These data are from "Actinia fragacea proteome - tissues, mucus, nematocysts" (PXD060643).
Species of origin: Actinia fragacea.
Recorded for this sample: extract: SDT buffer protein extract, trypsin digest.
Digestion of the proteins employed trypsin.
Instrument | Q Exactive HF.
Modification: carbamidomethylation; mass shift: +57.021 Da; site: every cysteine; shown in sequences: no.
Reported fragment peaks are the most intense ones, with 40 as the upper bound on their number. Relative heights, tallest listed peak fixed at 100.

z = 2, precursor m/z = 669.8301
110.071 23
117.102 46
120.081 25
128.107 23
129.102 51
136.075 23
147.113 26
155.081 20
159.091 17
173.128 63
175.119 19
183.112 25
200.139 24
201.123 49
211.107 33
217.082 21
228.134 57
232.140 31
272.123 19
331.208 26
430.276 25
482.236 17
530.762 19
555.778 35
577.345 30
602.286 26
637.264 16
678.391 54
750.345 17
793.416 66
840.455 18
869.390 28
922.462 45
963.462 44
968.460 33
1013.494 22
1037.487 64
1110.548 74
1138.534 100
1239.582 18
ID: VTTDEDTFVVGR - secure
PTMs: none
Elemental formula: C57H91N15O22
Calculated mass: 1337.6463 Da
Precursor error: -0.5 ppm
Explained intensity: 48%
Bonds covered: 11 of 11
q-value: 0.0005
Protein match: Uncharacterized protein LOC116294664 isoform X1 (LOC116294664, A0A6P8HZX9)
Position in protein: 171-182
Neutral mass: 1337.646 Da
Peptide ends: one end was not made by the enzyme
Residues the ladder does not order: none
Marked peaks:
mz,ion
120.081,imm F
173.128,a2
175.119,y1
183.112,b2-H2O
201.123,b2
217.082,internal TD
232.140,y2
331.208,y3
430.276,y4
577.345,y5
678.391,y6
793.416,y7
922.462,y8
1037.487,y9
1138.534,y10
1239.582,y11